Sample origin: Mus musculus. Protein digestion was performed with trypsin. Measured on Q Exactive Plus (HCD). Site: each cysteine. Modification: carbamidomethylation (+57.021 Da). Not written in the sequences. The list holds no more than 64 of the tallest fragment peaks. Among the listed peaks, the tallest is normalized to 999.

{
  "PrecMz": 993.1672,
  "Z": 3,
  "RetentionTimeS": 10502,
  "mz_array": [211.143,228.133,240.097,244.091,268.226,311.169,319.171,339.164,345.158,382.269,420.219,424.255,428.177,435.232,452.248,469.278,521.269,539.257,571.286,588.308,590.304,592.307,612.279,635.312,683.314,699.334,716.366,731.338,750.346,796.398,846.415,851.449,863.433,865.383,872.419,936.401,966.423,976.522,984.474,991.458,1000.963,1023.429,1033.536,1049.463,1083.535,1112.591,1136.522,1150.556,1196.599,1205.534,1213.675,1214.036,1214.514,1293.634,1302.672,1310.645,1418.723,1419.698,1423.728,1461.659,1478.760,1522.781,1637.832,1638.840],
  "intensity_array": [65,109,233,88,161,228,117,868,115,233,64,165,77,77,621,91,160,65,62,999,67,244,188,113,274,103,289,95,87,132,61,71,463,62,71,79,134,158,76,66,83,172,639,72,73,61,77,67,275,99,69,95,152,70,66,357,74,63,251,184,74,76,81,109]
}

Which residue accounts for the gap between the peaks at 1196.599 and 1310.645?
gap=114.046; residue=asparagine (N); residue mass=114.043

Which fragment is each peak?
ion	m/z
internal QV	228.133
b2	240.097
internal QD	244.091
a3	311.169
y3	319.171
b3	339.164
internal LCA	345.158
y4	420.219
a4	424.255
b4	452.248
y6-17	571.286
y6	588.308
b5	612.279
b6	683.314
y7-17	699.334
y7	716.366
b7	796.398
y8	863.433
y9	976.522
y10	1033.536
y11	1196.599
y12	1310.645
y13	1423.728
y14	1522.781
y15	1637.832
y15 iso1	1638.840

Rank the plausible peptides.
(-17.03)-QQVLCALSESLQDVLNYGLFQPATSGR
Reliability: firm
Also possible: none

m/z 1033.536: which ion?
It is y10 at m/z 1033.536: the last 10 residues (GLFQPATSGR), charge 1+.

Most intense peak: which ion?
What appears at m/z 588.308 is y6, namely the last 6 residues (PATSGR), charge 1+.

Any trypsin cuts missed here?
None present.